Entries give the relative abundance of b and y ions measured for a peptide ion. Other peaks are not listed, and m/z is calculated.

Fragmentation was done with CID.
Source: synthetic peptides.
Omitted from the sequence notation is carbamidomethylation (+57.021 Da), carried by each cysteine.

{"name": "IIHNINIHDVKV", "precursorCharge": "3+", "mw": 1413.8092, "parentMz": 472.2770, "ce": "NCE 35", "msms": [[594.828, 100, "y10²⁺"], [535.791, 51, "b9²⁺"], [345.250, 18, "y3"], [460.277, 15, "y4"], [585.325, 15, "b10²⁺"], [526.298, 14, "y9²⁺"], [227.175, 13, "b2"], [364.234, 12, "b3"], [649.372, 12, "b11²⁺"], [355.713, 9, "y6²⁺"], [597.336, 9, "y5"], [651.370, 9, "y11²⁺"], [246.181, 6, "y2"], [299.171, 6, "y5²⁺"], [705.404, 4, "b6"], [818.488, 3, "b7"], [239.642, 2, "b4²⁺"], [353.206, 2, "b6²⁺"], [412.735, 2, "y7²⁺"], [478.277, 2, "b4"], [591.361, 2, "b5"], [710.420, 2, "y6"], [824.462, 2, "y7"], [937.547, 1, "y8"], [1051.589, 1, "y9"]]}

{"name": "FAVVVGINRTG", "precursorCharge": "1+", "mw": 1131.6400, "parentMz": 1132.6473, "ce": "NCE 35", "msms": [[956.568, 100, "b9"], [1057.615, 29, "b10"], [417.250, 16, "b4"], [617.337, 16, "y6"], [573.340, 14, "b6"], [716.405, 14, "y7"], [815.473, 13, "y8"], [985.579, 12, "y10"], [914.542, 11, "y9"], [686.424, 10, "b7"], [516.318, 8, "b5"], [560.315, 6, "y5"], [447.231, 5, "y4"], [318.181, 4, "b3"], [800.466, 3, "b8"], [333.188, 2, "y3"]]}

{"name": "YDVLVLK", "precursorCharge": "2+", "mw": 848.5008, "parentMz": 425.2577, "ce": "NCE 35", "msms": [[571.418, 100, "y5"], [279.098, 61, "b2"], [686.445, 31, "y6"], [472.349, 30, "y4"], [378.166, 15, "b3"], [359.265, 14, "y3"], [260.197, 12, "y2"], [147.113, 9, "y1"], [590.318, 7, "b5"], [491.250, 6, "b4"], [703.403, 6, "b6"]]}